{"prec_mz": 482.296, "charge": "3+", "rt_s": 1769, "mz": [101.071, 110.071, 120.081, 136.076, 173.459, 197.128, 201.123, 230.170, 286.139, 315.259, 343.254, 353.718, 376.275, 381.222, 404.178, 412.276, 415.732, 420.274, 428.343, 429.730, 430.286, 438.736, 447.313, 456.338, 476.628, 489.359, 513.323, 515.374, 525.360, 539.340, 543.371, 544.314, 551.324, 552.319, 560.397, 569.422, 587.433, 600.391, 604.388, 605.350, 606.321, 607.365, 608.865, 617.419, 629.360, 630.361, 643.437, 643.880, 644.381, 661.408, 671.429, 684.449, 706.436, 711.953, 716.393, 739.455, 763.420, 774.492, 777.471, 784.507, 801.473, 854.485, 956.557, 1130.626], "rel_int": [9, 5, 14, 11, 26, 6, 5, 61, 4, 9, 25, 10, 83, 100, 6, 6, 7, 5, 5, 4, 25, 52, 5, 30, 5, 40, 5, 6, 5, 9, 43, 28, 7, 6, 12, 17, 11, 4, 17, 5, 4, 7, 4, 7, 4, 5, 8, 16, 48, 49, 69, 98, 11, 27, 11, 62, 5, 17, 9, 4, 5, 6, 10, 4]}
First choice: [+229.1629]-ILIDSIYK[+229.1629] with a sodium ion in place of a proton (+21.982 Da); the site is not settled (moderate) / [+229.1629]-LLLDQEQK[+229.1629] (very weak)
More than one peptide fits the precursor and some of the fragments.
Annotation for the leading candidate: 376.275 y1; 539.340 y2; 739.455 y4; 438.736 y5²⁺; 343.254 b1; 456.338 b2; 569.422 b3; 706.436 b4; 429.730 y5-H2O²⁺; 315.259 a1; 428.343 a2; 136.076 imm Y; 230.170 intact tag

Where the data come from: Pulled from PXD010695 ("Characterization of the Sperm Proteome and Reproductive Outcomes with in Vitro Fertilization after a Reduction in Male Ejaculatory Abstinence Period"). Taxonomy: Homo sapiens. Sample details: material: sperm from semen; clinical group: normal. The proteins had been digested by trypsin. Instrument = Orbitrap Fusion; fragmentation = HCD.